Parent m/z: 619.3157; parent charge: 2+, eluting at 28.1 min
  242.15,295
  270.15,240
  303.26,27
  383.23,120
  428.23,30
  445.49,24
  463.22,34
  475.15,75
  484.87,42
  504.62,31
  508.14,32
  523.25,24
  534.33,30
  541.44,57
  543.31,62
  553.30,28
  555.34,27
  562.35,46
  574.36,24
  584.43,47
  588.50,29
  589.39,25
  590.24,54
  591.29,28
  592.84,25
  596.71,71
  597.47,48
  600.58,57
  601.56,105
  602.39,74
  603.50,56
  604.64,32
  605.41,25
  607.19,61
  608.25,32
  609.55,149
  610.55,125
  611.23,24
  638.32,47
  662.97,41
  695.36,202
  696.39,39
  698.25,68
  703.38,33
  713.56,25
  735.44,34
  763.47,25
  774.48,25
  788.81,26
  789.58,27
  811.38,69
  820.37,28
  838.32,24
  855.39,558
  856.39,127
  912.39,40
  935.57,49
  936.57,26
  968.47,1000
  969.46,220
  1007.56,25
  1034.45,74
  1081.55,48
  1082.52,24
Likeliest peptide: (cam)-VLIC(cam)GYGDVGK (0.85); something else (0.15)
Error: -0.3 ppm; Organism: Mycobacterium tuberculosis; Measured neutral mass: 1236.617 Da
Peak assignments:
  242.15,295 <a2>
  270.15,240 <b2>
  303.26,27 <y3>
  383.23,120 <b3>
  428.23,30 <y8++>
  445.49,24 <?>
  463.22,34 <?>
  475.15,75 <?>
  484.87,42 <?>
  504.62,31 <?>
  508.14,32 <?>
  523.25,24 <?>
  534.33,30 <?>
  541.44,57 <?>
  543.31,62 <b4>
  553.30,28 <?>
  555.34,27 <?>
  562.35,46 <?>
  574.36,24 <?>
  584.43,47 <?>
  588.50,29 <?>
  589.39,25 <?>
  590.24,54 <?>
  591.29,28 <?>
  592.84,25 <?>
  596.71,71 <?>
  597.47,48 <?>
  600.58,57 <?>
  601.56,105 <?>
  602.39,74 <?>
  603.50,56 <?>
  604.64,32 <?>
  605.41,25 <?>
  607.19,61 <?>
  608.25,32 <?>
  609.55,149 <?>
  610.55,125 <?>
  611.23,24 <?>
  638.32,47 <y6>
  662.97,41 <?>
  695.36,202 <y7>
  696.39,39 <y7 13C>
  698.25,68 <?>
  703.38,33 <?>
  713.56,25 <?>
  735.44,34 <a6>
  763.47,25 <b6>
  774.48,25 <?>
  788.81,26 <?>
  789.58,27 <?>
  811.38,69 <?>
  820.37,28 <b7>
  838.32,24 <y8-NH3>
  855.39,558 <y8>
  856.39,127 <y8 13C>
  912.39,40 <?>
  935.57,49 <b8>
  936.57,26 <b8 13C>
  968.47,1000 <y9>
  969.46,220 <y9 13C>
  1007.56,25 <?>
  1034.45,74 <b9>
  1081.55,48 <y10>
  1082.52,24 <y10 13C>

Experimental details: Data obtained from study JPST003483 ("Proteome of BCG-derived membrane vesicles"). Sample organism: Mycobacterium tuberculosis variant bovis BCG. Conditions of this sample: strain: BCG; material: membrane vesicles; extract: SDS-PAGE in-gel tryptic digest. Proteolysis: trypsin. Acquisition instrument: LTQ Orbitrap Velos Pro. Fragment masses are of low resolution, good to about 0.5 m/z.